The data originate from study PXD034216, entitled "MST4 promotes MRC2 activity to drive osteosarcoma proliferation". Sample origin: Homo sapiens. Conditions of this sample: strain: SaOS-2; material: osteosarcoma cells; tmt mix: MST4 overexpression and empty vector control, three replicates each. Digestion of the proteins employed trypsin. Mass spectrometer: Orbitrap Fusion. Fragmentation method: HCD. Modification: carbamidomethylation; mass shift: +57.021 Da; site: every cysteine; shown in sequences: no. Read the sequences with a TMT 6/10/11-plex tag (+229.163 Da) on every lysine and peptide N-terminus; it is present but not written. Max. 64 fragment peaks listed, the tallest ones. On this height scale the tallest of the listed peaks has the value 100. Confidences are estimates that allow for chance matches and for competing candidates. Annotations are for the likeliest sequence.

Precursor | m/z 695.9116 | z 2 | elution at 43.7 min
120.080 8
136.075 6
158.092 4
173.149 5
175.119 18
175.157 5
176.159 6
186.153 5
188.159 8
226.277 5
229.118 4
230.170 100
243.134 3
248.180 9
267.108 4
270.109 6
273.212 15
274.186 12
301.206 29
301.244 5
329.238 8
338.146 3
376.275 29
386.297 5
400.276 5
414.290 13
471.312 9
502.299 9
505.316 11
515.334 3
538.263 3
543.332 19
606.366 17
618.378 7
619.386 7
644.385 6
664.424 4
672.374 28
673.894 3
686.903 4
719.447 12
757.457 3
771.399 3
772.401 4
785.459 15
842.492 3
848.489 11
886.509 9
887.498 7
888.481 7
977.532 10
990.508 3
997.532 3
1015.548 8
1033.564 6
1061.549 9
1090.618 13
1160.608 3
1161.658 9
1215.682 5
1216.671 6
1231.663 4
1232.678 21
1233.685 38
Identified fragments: 230.170 -> cleaved tag; 273.212 -> a1; 301.206 -> b1; 376.275 -> y1; 386.297 -> a2; 414.290 -> b2; 505.316 -> y2; 515.334 -> a3; 543.332 -> b3; 606.366 -> y3; 644.385 -> a4; 672.374 -> b4; 686.903 -> precursor-H2O++; 719.447 -> y4; 785.459 -> b5; 848.489 -> y5; 886.509 -> b6; 977.532 -> y6; 997.532 -> b7-H2O; 1015.548 -> b7; 1090.618 -> y7
Best candidate: ALEELTEK, almost certain, 99%
PTMs: only the fixed ones
Chemical formula: C56[13C]8H109N11[15N]2O20
Precursor error: -2.5 ppm
Cleavages seen: 7 of 7
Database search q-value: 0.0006
From protein: Centrosomal protein of 128 kDa (CEP128, Q6ZU80)
Species: Homo sapiens
Order taken from the database: none